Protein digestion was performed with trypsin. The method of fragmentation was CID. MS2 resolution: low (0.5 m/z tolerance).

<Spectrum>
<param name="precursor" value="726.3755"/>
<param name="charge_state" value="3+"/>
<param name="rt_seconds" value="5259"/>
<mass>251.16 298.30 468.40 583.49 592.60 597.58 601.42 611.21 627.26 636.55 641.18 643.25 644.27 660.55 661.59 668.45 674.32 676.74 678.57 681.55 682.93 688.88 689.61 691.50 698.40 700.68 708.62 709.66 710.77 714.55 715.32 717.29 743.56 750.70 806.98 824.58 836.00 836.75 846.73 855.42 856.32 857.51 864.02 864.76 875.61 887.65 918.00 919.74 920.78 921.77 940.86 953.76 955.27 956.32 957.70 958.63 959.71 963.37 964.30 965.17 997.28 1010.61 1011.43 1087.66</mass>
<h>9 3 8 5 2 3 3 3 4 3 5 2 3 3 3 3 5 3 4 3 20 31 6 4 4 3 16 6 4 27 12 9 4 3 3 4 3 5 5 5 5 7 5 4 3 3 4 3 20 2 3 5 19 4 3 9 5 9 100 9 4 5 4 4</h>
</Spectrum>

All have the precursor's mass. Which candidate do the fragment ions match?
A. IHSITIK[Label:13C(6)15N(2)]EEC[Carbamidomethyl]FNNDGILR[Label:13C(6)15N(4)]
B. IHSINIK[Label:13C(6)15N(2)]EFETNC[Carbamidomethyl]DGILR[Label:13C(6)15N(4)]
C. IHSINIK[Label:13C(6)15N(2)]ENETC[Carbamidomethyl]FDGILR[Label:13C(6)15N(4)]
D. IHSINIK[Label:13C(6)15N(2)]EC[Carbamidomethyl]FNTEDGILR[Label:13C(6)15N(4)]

B, sequence IHSINIK[Label:13C(6)15N(2)]EFETNC[Carbamidomethyl]DGILR[Label:13C(6)15N(4)]. b and y ions matched to peaks: 12 for A, 18 for B, 14 for C and 14 for D.

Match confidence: 99%
What each peak is:
b2: 251.16
y2: 298.30
y4: 468.40
y5: 583.49
b6: 678.57
y17 3+: 688.88
y6: 743.56
y13 2+: 806.98
y7: 857.51
y14 2+: 864.02
y15 2+: 920.78
y16-H2O 2+: 955.27
y8: 958.63
y8 M+1: 959.71
y16 2+: 964.30
b17 2+: 997.28
y9: 1087.66